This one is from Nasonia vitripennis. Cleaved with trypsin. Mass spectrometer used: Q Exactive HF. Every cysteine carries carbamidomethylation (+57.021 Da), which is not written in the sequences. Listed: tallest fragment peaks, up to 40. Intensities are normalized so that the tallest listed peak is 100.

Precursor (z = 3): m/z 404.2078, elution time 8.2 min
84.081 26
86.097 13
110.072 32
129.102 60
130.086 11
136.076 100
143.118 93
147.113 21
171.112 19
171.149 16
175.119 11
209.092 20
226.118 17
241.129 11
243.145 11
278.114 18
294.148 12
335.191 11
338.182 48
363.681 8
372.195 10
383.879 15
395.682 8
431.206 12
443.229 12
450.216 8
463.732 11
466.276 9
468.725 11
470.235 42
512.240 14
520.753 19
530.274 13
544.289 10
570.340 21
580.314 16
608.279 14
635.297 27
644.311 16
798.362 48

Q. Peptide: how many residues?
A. The peptide is 11 residues long.

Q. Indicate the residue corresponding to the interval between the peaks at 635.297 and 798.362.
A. Taking the difference yields 163.065, in agreement with tyrosine (Y), residue mass 163.063.

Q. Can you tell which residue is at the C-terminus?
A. Lysine (K)

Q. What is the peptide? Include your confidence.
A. AVNKYGQDSTK (prob. 99%)

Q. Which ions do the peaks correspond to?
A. 84.081: Imm-K-NH3, 129.102: y1-H2O, 130.086: y1-NH3, 136.076: Imm-Y, 143.118: a2, 147.113: y1, 171.112: b2, 243.145: internal-NK, 335.191: y3, 372.195: b7-H2O^2, 450.216: y4, 463.732: y8^2, 512.240: y9-NH3^2, 520.753: y9^2, 635.297: y6, 798.362: y7

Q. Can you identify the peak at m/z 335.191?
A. The signal at m/z 335.191 is annotated y3: the last 3 residues (STK), charge 1+.

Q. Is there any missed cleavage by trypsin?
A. 1 missed, following K4.

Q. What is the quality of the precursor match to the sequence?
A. Compared with the calculated m/z (404.2069), the error amounts to +2.1 ppm.

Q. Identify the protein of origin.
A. Titin (A0A7M7QQV0), residues 3332 to 3342 (other genes whose proteins hold it: 8).